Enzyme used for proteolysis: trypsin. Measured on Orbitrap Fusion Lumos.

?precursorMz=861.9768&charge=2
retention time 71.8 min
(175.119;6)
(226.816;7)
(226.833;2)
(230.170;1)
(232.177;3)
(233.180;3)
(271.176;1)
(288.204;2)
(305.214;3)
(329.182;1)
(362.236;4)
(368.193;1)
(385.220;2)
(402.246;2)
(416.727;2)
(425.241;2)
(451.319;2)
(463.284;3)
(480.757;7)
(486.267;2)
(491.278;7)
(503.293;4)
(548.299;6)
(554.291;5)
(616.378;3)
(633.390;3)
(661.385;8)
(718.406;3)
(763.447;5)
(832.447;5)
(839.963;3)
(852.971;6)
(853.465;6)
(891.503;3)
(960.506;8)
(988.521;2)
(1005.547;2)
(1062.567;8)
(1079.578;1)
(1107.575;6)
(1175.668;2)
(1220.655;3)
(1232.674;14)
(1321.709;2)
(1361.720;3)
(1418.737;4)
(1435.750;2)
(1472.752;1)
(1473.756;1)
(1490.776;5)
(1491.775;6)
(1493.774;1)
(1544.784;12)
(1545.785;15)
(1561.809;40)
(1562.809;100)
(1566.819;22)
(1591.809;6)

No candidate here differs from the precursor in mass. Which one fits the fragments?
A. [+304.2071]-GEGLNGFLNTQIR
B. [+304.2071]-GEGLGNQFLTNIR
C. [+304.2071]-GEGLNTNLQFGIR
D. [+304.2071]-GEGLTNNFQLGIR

The answer is B, [+304.2071]-GEGLGNQFLTNIR.

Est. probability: 99%
Identified fragments:
* 175.119 = y1
* 271.176 = y2-NH3
* 288.204 = y2
* 305.214 = cleaved tag
* 329.182 = int(LTN)
* 362.236 = b1
* 385.220 = y3-NH3
* 402.246 = y3
* 463.284 = a2
* 486.267 = y4-NH3
* 491.278 = b2
* 503.293 = y4
* 548.299 = b3
* 616.378 = y5
* 633.390 = a4
* 661.385 = b4
* 718.406 = b5
* 763.447 = y6
* 832.447 = b6
* 852.971 = parent-H2O^2
* 853.465 = parent-NH3^2
* 891.503 = y7
* 960.506 = b7
* 988.521 = y8-NH3
* 1005.547 = y8
* 1062.567 = y9
* 1079.578 = a8
* 1107.575 = b8
* 1220.655 = b9
* 1232.674 = y11
* 1321.709 = b10
* 1361.720 = y12
* 1435.750 = b11